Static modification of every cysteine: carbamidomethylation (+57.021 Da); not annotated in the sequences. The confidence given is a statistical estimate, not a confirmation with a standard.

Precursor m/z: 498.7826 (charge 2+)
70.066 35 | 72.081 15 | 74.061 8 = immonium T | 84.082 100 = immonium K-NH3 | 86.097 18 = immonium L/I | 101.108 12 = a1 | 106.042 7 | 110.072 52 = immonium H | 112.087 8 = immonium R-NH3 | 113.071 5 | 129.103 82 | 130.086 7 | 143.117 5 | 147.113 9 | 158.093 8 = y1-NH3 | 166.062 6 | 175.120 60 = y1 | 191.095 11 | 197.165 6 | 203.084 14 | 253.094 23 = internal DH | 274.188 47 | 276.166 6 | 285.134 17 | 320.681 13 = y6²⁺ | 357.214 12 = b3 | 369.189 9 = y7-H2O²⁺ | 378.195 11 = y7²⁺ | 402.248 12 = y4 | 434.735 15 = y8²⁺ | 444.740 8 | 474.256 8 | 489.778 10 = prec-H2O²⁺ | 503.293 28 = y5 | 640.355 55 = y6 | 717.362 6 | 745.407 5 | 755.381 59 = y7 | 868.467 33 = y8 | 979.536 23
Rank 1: KLDHTGGLR (0.99)
Chemical formula: C42H73N15O13 | Precursor mass error: -0.6 ppm | Share of listed intensity explained: 63% | Cleavages seen: 6 of 8 | Protein match: N-acetyltransferase domain-containing protein (SRIMR7_17920, A0ABY3Z245) | Residues: 47-55 | Organism: Streptomyces rimosus

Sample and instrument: Species of origin: Streptomyces rimosus subsp. rimosus. Recorded for this sample: material: cells. enzyme=trypsin. Spectra were acquired on Q Exactive HF. Charge deconvolution was applied to those fragments whose charge was readable.